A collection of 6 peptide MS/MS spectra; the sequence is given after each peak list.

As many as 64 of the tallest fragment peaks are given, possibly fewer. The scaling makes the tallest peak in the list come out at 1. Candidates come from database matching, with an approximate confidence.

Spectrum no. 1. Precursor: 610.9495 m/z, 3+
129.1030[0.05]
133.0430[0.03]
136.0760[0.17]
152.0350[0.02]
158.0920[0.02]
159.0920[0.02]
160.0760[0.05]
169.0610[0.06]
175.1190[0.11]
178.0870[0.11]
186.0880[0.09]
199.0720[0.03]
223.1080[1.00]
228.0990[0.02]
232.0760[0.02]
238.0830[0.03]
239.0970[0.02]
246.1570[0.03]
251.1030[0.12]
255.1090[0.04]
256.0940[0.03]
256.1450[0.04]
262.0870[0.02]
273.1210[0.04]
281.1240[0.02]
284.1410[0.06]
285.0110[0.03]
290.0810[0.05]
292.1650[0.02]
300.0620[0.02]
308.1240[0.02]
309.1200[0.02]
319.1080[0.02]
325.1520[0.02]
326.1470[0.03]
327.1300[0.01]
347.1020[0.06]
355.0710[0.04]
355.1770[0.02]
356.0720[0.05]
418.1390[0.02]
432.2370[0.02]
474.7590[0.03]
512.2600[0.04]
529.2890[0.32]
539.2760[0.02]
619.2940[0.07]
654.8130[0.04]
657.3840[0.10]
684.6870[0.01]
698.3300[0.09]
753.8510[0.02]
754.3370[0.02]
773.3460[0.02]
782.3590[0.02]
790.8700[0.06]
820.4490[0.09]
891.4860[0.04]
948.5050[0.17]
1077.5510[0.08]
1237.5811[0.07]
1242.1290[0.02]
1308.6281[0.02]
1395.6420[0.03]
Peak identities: 175.1190 is y1 +R, 246.1570 is y2 +A, 432.2370 is y3 +W, 529.2890 is y4 +P, 657.3840 is y5 +K, 820.4490 is y6 +Y, 891.4860 is y7 +A, 948.5050 is y8 +G, 474.7590 is y8++, 1077.5510 is y9 +E, 539.2760 is y9++, 1237.5811 is y10 +C[Carbamidomethyl], 619.2940 is y10++, 1308.6281 is y11 +A, 654.8130 is y11++, 1395.6420 is y12 +S, 698.3300 is y12++, 790.8700 is y14++ +GQ, 251.1030 is b2 +SY, 308.1240 is b3 +G, 158.0920 is y1-NH3, 512.2600 is y4-NH3, 753.8510 is y13-NH3++, 782.3590 is y14-NH3++, 223.1080 is a2, 186.0880 is GQ internal, 232.0760 is AC[Carbamidomethyl] internal, 255.1090 is GQS-H2O internal, 256.1450 is PW-CO internal, 262.0870 is C[Carbamidomethyl]E-CO internal, 273.1210 is GQS internal, 284.1410 is PW internal, 290.0810 is C[Carbamidomethyl]E internal, 292.1650 is YK internal, 319.1080 is SAC[Carbamidomethyl] internal, 347.1020 is C[Carbamidomethyl]EG internal, 355.1770 is PWA internal, 418.1390 is AC[Carbamidomethyl]EG internal, 133.0430 is immonium C(cam), 136.0760 is immonium Y, 159.0920 is immonium W
Best candidate: SYGQSAC[Carbamidomethyl]EGAYKPWAR - 0.99

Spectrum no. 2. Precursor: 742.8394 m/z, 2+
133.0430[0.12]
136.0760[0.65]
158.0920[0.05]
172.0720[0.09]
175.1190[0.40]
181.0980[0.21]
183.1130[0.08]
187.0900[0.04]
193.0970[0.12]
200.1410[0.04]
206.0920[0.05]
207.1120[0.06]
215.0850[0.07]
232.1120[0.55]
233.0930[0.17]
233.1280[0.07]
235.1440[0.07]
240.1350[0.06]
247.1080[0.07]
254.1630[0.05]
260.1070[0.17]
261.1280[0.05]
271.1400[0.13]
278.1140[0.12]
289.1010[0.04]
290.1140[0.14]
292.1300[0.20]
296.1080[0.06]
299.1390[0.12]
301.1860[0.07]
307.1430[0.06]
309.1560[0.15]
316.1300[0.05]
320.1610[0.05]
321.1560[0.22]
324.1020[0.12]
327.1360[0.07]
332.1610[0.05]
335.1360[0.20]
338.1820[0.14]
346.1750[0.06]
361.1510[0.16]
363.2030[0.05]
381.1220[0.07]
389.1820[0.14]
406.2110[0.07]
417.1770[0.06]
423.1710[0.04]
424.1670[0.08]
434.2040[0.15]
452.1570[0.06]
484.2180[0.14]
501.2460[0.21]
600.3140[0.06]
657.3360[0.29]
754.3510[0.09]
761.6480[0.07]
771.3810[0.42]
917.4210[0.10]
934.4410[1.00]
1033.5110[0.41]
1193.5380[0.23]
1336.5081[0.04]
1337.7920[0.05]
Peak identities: 175.1190 is y1 +R, 338.1820 is y2 +Y, 501.2460 is y3 +Y, 600.3140 is y4 +V, 657.3360 is y5 +G, 771.3810 is y6 +N, 934.4410 is y7 +Y, 1033.5110 is y8 +V, 1193.5380 is y9 +C[Carbamidomethyl], 292.1300 is b3 +AGY, 452.1570 is b4 +C[Carbamidomethyl], 158.0920 is y1-NH3, 321.1560 is y2-NH3, 484.2180 is y3-NH3, 754.3510 is y6-NH3, 917.4210 is y7-NH3, 424.1670 is a4, 172.0720 is NG internal, 232.1120 is C[Carbamidomethyl]V-CO internal, 260.1070 is C[Carbamidomethyl]V internal, 271.1400 is NGV internal, 278.1140 is YN internal, 296.1080 is YC[Carbamidomethyl]-CO internal, 299.1390 is YY-CO internal, 320.1610 is GVY internal, 324.1020 is YC[Carbamidomethyl] internal, 327.1360 is YY internal, 335.1360 is YNG internal, 381.1220 is GYC[Carbamidomethyl] internal, 423.1710 is YC[Carbamidomethyl]V internal, 434.2040 is VYNG internal, 133.0430 is immonium C(cam), 136.0760 is immonium Y
Best candidate: AGYC[Carbamidomethyl]VYNGVYYR - 0.99

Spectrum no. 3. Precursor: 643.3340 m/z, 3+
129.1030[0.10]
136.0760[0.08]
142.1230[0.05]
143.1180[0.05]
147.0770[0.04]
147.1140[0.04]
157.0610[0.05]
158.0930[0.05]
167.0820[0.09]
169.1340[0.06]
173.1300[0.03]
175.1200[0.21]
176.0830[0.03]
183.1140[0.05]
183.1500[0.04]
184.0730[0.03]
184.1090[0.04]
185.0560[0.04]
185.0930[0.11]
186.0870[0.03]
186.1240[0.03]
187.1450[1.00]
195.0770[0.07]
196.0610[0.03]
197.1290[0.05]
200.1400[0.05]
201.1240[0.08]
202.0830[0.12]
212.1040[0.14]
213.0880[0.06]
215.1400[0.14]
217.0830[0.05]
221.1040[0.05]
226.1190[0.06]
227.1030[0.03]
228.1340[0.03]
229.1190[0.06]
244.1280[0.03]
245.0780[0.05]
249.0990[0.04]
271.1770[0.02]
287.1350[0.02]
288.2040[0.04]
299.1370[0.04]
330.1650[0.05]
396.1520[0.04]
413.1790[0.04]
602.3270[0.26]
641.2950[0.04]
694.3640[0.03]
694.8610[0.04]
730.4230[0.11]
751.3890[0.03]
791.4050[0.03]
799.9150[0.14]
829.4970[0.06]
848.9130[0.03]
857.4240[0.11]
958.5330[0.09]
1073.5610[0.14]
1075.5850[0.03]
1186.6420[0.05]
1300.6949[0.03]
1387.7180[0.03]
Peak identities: 175.1200 is y1 +R, 602.3270 is y6, 730.4230 is y7 +K, 829.4970 is y8 +V, 958.5330 is y9 +E, 1073.5610 is y10 +D, 1186.6420 is y11 +I, 1300.6949 is y12 +N, 1387.7180 is y13 +S, 694.3640 is y13++, 751.3890 is y14++ +N, 799.9150 is y15++ +P, 857.4240 is y16++ +D, 215.1400 is b2 +TI, 330.1650 is b3 +D, 158.0930 is y1-NH3, 287.1350 is y2-NH3, 791.4050 is y15-NH3++, 848.9130 is y16-NH3++, 197.1290 is b2-H2O, 187.1450 is a2, 184.0730 is NS-H2O internal, 184.1090 is PN-CO internal, 185.0930 is DP-CO internal, 186.0870 is GGA internal, 186.1240 is KG internal, 200.1400 is NI-CO internal, 201.1240 is ID-CO internal, 202.0830 is NS internal, 212.1040 is PN internal, 213.0880 is DP internal, 217.0830 is DE-CO internal, 228.1340 is NI internal, 229.1190 is ID internal, 245.0780 is DE internal, 299.1370 is PNS internal, 413.1790 is PNSN internal, 641.2950 is PNSNID internal, 694.8610 is y13++ iso1
Best candidate: TIDPNSNIDEVKGGAIER - 0.99

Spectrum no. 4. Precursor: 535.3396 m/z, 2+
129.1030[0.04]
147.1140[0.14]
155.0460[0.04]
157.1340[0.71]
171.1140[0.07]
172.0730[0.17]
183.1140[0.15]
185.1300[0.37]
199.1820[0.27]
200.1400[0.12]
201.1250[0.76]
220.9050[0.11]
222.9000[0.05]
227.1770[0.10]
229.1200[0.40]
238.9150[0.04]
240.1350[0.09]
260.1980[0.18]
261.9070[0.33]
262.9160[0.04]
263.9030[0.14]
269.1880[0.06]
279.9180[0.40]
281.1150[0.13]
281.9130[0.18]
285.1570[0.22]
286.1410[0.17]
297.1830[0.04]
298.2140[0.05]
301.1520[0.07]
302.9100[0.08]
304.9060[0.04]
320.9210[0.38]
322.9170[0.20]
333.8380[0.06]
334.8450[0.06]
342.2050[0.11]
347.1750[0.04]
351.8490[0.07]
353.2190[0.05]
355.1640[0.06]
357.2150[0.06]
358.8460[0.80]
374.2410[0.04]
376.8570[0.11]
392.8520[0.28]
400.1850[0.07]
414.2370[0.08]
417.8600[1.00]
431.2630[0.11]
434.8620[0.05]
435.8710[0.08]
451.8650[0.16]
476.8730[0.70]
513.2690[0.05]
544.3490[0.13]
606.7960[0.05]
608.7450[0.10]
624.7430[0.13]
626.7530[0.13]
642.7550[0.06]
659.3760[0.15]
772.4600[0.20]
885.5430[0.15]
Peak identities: 147.1140 is y1 +K, 260.1980 is y2 +L, 374.2410 is y3 +N, 431.2630 is y4 +G, 544.3490 is y5 +L, 659.3760 is y6 +D, 772.4600 is y7 +L, 885.5430 is y8 +I, 185.1300 is b2 +AL, 298.2140 is b3 +I, 129.1030 is y1-H2O, 357.2150 is y3-NH3, 414.2370 is y4-NH3, 157.1340 is a2, 285.1570 is LGN internal, 286.1410 is DLG internal, 342.2050 is ILD internal, 400.1850 is DLGN internal
Best candidate: ALILDLGNLK - 0.99

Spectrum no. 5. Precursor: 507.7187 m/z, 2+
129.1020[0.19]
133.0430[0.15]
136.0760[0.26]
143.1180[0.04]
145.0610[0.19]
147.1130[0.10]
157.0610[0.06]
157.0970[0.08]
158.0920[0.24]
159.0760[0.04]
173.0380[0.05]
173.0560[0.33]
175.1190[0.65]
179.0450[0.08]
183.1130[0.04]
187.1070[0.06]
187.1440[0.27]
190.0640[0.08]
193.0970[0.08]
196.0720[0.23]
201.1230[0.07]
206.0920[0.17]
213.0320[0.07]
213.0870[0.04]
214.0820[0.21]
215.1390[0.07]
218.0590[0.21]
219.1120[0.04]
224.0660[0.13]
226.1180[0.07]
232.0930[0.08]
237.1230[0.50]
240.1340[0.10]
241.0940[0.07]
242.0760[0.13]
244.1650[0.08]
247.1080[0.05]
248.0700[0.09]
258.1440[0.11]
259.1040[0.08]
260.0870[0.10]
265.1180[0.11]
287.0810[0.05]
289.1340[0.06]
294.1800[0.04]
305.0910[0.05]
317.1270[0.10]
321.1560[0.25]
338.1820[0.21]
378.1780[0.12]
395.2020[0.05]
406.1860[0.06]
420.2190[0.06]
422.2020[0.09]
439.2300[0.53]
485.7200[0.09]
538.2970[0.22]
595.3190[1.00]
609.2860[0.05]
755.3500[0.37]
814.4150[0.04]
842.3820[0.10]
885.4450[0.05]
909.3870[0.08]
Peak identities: 175.1190 is y1 +R, 338.1820 is y2 +Y, 439.2300 is y3 +T, 538.2970 is y4 +V, 595.3190 is y5 +G, 755.3500 is y6 +C[Carbamidomethyl], 378.1780 is y6++, 842.3820 is y7 +S, 173.0560 is b2 +DG, 260.0870 is b3 +S, 158.0920 is y1-NH3, 321.1560 is y2-NH3, 422.2020 is y3-NH3, 242.0760 is b3-H2O, 145.0610 is a2, 232.0930 is a3, 129.1020 is GV-CO internal, 157.0970 is GV internal, 183.1130 is VT-H2O internal, 190.0640 is C[Carbamidomethyl]G-CO internal, 201.1230 is VT internal, 218.0590 is C[Carbamidomethyl]G internal, 237.1230 is TY-CO internal, 240.1340 is GVT-H2O internal, 247.1080 is TY-H2O internal, 248.0700 is SC[Carbamidomethyl] internal, 258.1440 is GVT internal, 265.1180 is TY internal, 287.0810 is GSC[Carbamidomethyl]-H2O internal, 305.0910 is GSC[Carbamidomethyl] internal, 317.1270 is C[Carbamidomethyl]GV internal, 133.0430 is immonium C(cam), 136.0760 is immonium Y
Best candidate: DGSC[Carbamidomethyl]GVTYR - 0.99

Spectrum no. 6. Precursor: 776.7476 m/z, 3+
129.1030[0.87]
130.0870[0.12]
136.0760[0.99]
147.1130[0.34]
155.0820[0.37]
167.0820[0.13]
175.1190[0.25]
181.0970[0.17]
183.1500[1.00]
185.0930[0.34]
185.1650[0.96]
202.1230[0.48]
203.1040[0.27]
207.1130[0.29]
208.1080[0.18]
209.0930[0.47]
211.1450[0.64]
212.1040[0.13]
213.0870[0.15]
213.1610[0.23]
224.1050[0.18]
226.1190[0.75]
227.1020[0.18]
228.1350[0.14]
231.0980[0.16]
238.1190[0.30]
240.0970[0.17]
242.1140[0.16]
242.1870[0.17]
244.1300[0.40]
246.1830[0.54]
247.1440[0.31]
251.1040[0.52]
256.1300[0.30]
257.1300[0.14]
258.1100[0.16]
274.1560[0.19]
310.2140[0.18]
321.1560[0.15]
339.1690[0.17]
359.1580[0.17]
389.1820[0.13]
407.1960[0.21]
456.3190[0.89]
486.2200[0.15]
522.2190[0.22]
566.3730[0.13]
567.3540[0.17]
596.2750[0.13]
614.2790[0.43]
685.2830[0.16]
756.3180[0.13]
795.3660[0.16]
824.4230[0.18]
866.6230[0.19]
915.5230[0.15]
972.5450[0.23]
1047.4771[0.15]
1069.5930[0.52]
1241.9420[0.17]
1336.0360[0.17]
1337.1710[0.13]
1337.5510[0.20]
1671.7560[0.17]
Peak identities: 147.1130 is y1 +K, 246.1830 is y2 +V, 456.3190 is y4 +PI, 915.5230 is y8, 972.5450 is y9 +G, 1069.5930 is y10 +P, 213.1610 is b2 +VL, 129.1030 is y1-H2O, 130.0870 is y1-NH3, 567.3540 is y5-NH3, 185.1650 is a2, 238.1190 is PGT-H2O internal, 256.1300 is PGT internal, 310.2140 is PIV internal, 359.1580 is TEQ internal, 389.1820 is AYPG internal, 407.1960 is KDY internal, 486.2200 is PGTTE internal, 522.2190 is KDYD internal, 614.2790 is PGTTEQ internal, 136.0760 is immonium Y
Best candidate: VLKDYDKYAYPGTTEQPIVK - 0.90

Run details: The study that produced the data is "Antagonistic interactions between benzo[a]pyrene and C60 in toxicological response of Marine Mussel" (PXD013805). Organism(s): Mytilus galloprovincialis. Marine mussels were exposed for 3 days to benzo[a]pyrene, fullerene (nC60) or mixtures of benzo[a]pyrene with 1 mg/L nC60, against a DMSO vehicle control, to study the interaction of the two contaminants. Label-free shotgun proteomics of digestive gland tissue (3 pooled mussels per replicate) was used alongside DNA damage biomarkers and chemical uptake measurements. Sample details: material: digestive gland. Digestion was done with trypsin. Tandem mass spectra were obtained on LTQ Orbitrap Velos.